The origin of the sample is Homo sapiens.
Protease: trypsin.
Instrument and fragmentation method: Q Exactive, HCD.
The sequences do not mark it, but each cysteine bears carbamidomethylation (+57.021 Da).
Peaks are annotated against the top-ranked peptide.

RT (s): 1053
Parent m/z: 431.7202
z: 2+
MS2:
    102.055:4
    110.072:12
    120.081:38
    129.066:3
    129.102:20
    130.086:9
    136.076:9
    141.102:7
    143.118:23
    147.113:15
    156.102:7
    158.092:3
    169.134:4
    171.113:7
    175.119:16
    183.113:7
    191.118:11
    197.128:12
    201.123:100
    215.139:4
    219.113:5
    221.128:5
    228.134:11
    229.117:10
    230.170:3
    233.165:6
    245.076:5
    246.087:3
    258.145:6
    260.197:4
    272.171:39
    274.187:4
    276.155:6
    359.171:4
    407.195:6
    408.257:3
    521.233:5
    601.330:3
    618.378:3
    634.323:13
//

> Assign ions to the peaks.
102.055 imm(E), 129.102 y1-H2O, 130.086 y1-NH3, 147.113 y1, 201.123 a2, 229.117 b2, 258.145 y2-H2O, 276.155 y2, 359.171 internal LNM, 407.195 y3, 521.233 y4, 634.323 y5

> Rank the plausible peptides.
DILNMEK (very high, 99%)

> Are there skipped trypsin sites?
Missed cleavages: none.

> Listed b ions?
b2.